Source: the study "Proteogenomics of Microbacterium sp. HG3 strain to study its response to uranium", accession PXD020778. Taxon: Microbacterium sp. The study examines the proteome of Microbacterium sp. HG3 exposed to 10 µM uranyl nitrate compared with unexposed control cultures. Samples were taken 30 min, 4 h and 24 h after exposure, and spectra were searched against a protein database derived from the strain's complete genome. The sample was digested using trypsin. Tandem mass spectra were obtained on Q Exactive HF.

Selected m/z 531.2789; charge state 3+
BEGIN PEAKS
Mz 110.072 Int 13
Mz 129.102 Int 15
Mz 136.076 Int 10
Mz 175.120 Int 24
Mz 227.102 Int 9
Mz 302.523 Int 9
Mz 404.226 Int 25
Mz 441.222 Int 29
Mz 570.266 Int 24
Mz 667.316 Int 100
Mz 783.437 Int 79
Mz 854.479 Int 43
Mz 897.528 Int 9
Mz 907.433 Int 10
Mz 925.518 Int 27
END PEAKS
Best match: VLRELGDAAPEHER (90%)
PTMs: none; Calculated monoisotopic mass: 1590.8114 Da; Precursor error: +2.2 ppm; Intensity explained: 82%; Backbone bonds with an ion: 6 of 13; From protein: Chaperone protein DnaK (dnaK_1, A0A4Y4B509); Residues the ladder does not order: V1-D7, H12-E13
Fragment annotation: 175.120: y1 | 441.222: y3 | 570.266: y4 | 667.316: y5 | 783.437: b7 | 854.479: b8 | 925.518: b9 | 227.102: internal PE | 110.072: imm(H)